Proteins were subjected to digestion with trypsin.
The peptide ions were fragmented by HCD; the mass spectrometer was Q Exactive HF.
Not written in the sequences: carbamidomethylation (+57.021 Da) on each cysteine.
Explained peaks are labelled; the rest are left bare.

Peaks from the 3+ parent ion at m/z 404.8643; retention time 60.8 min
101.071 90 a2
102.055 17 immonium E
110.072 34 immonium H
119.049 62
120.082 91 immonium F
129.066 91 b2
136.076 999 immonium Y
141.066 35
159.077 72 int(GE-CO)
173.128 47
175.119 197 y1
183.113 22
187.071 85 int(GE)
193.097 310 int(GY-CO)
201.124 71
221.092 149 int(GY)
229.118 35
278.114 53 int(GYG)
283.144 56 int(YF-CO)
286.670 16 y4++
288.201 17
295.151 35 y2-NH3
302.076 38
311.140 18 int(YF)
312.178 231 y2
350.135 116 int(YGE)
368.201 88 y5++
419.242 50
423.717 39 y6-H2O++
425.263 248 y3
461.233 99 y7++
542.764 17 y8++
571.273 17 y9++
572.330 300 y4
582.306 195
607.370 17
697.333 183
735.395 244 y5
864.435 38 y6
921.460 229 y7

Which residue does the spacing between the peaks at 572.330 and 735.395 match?
A difference of 163.065 is observed; it matches tyrosine (Y), residue mass 163.063.

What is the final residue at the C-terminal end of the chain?
Arginine (R)

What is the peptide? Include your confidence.
AGYGEYFIHR
Match confidence: 99%

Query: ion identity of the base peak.
m/z 136.076 is labelled immonium Y, which refers to the immonium ion of tyrosine.

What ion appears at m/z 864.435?
m/z 864.435 is labelled y6, which refers to the last 6 residues (EYFIHR), charge 1+.

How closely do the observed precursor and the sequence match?
Error in ppm: -1.1 (calculated m/z 404.8647).

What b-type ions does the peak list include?
b2.